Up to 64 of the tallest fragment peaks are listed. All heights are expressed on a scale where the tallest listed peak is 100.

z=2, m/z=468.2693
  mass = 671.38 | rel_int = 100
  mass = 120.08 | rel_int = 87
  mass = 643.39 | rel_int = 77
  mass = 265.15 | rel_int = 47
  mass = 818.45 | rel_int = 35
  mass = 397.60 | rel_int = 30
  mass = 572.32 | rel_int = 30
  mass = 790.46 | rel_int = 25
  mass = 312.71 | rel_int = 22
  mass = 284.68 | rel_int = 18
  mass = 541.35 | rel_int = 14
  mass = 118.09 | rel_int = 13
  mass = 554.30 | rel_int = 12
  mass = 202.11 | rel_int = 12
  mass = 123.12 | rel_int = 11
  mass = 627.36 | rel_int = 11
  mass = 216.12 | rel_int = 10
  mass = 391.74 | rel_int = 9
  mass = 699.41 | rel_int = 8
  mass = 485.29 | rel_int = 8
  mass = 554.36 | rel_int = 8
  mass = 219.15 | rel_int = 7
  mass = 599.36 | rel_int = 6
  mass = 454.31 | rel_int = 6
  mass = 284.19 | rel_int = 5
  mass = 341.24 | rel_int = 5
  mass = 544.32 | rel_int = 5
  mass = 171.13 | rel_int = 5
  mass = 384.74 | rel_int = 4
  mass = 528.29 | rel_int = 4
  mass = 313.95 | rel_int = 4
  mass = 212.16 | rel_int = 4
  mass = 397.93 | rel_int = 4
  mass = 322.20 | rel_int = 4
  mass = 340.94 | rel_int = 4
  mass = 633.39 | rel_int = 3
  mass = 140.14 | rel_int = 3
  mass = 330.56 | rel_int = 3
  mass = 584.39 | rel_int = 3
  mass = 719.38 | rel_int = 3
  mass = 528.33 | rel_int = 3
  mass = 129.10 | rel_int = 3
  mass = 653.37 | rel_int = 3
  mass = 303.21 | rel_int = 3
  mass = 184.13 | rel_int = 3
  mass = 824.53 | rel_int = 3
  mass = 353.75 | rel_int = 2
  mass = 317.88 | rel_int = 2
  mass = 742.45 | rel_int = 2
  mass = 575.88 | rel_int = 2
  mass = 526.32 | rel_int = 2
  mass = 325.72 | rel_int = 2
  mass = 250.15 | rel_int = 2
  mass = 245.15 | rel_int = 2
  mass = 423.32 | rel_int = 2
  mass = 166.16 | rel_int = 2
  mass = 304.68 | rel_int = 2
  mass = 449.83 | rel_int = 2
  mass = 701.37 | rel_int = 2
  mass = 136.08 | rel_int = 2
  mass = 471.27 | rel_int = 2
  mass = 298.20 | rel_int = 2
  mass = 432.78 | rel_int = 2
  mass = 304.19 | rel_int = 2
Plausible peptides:
#1 GRLGSTVFV (95%)
Molecular formula: C42H70N12O12
Precursor error: +0.5 ppm
Matched intensity: 60%
Observed mass: 934.524 Da
Annotation: [(118.09, "y1"), (265.15, "y2"), (471.27, "b5"), (572.32, "b6"), (671.38, "b7"), (818.45, "b8"), (554.30, "b6-H2O"), (653.37, "b7-H2O"), (544.32, "a6"), (643.39, "a7"), (790.46, "a8"), (120.08, "Imm-F")]

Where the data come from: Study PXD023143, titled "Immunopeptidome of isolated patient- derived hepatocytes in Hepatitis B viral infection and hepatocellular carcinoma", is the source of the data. The specimen is from Homo sapiens. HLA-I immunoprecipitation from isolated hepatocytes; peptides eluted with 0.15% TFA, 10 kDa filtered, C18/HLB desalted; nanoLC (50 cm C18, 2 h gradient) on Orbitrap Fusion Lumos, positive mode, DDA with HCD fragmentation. Sample conditions: extract: HLA-I bound peptides (immunoprecipitation). The peptides under study were measured in the absence of a protease digestion step. The instrument in this experiment was Orbitrap Fusion Lumos; ions were fragmented by HCD.